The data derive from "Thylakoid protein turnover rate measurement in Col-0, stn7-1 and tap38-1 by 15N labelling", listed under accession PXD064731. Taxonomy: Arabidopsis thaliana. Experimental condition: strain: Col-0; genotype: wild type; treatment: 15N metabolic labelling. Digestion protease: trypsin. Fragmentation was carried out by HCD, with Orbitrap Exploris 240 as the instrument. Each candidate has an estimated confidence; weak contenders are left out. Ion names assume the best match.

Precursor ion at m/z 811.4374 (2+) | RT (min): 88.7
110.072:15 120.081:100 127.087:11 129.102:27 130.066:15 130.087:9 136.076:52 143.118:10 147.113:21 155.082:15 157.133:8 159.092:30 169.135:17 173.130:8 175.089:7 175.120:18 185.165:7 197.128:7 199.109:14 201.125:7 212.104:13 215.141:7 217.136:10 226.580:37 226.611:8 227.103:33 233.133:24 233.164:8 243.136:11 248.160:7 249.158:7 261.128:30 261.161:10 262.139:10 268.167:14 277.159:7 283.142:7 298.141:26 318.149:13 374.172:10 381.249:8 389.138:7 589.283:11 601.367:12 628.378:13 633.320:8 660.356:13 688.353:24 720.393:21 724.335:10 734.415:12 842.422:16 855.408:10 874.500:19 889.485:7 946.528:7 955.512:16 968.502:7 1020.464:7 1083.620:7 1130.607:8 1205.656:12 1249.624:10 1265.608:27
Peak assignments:
mz,ion
120.081,imm F
129.102,y1-H2O+
130.087,y1-NH3+
147.113,y1+
197.128,b2-CH4SO+
233.133,a2+
248.160,y2+
261.128,b2+
318.149,b3+
720.393,y6+
1205.656,y11+
Peptide matches:
- M(+15.99)LGVAGMLLPEVFTK, very likely
Mods: oxidation on M1; Monoisotopic mass: 1620.8619 Da; Precursor mass error: -1.0 ppm; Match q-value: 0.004; Order not shown by the fragments: M1-L2, A5-L9, P10-F13